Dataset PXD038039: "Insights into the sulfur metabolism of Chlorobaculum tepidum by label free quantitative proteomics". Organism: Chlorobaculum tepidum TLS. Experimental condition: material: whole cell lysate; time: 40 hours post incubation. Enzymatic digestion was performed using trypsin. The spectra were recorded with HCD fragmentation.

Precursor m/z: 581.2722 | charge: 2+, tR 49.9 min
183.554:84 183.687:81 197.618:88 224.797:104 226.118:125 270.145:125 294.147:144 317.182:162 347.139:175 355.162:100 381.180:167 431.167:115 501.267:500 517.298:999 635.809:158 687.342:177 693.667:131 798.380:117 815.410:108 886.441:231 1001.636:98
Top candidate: M[+15.9949]QAQWPQEK (very high)
Modified residues: oxidation on M1 | Precursor error: +1.2 ppm | Matched intensity: 35% | Protein match: Dephospho-CoA kinase (coaE, Q8KD46) | Residues: 166-174 | Species: Chlorobaculum tepidum | Order not fixed by the main ion series: M1-Q2, P6-K9
Interpreted peaks: y4 (501.267), y5 (687.342), y6 (815.410), y7 (886.441), b3 (347.139), y6-NH3 (798.380), int(PQE) (355.162)